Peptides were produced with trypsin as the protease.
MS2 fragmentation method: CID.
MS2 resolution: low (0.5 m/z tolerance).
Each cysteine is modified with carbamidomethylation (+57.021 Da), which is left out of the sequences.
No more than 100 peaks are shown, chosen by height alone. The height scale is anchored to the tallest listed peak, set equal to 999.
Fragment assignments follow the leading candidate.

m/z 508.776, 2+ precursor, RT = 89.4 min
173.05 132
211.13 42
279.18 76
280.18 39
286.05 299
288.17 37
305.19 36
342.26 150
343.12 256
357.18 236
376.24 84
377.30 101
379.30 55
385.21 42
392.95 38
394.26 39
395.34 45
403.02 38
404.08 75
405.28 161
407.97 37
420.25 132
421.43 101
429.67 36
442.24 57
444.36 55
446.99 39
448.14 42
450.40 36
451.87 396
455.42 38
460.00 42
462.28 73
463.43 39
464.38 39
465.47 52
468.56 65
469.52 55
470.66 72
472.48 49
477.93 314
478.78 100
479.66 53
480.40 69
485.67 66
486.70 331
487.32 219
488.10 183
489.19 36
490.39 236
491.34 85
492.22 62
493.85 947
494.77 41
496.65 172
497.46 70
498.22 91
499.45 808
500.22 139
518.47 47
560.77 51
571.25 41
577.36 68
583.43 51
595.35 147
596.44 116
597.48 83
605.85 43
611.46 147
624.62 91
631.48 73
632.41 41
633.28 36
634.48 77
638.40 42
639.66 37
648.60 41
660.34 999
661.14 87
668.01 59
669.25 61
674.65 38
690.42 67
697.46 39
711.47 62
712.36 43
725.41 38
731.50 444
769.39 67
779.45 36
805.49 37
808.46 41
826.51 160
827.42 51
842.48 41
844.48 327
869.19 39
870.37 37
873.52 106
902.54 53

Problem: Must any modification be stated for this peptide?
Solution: Yes. On the peptide: carbamylation on the N-terminus.

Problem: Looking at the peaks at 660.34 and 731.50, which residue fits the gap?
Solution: A gap of 71.16 fits alanine (A), residue mass 71.04.

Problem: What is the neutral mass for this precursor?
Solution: 1015.537 Da, where the mass equals 2 times (m/z − 1.00728).

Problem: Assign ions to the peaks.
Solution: 173.05 b1, 286.05 b2, 357.18 b3, 379.30 y3, 499.45 parent-H2O^2, 638.40 b6, 660.34 y6, 661.14 y6 iso1, 731.50 y7, 769.39 b7, 826.51 y8-H2O, 844.48 y8

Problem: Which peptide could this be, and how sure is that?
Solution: [+43.0058]-EIAPALMTK, 0.85

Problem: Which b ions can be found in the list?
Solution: b1, b2, b3, b6 and b7.